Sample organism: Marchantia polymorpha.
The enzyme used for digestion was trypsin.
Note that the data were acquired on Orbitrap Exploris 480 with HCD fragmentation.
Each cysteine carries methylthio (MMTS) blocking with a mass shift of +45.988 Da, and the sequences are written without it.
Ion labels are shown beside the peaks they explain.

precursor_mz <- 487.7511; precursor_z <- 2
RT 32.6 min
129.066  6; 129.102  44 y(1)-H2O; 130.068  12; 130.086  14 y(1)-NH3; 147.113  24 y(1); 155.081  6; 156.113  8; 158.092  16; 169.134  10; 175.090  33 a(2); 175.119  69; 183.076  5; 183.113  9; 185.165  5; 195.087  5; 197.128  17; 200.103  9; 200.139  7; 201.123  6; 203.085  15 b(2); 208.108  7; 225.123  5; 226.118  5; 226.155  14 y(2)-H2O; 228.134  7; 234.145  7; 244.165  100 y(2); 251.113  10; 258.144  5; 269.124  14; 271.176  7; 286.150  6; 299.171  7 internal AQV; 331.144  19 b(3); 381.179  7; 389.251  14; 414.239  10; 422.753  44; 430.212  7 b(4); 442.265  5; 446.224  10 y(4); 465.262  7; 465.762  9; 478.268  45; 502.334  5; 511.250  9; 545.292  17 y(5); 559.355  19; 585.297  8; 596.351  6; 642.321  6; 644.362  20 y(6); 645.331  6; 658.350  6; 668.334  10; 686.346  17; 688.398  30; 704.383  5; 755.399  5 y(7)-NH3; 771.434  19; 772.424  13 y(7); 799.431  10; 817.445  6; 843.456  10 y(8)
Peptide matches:
#1 MAQVVSDPK (almost certain)
Theoretical neutral mass: 973.4903 Da
Precursor error: -2.7 ppm
Bond coverage: 7 of 8
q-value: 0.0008
Measured neutral mass: 973.488 Da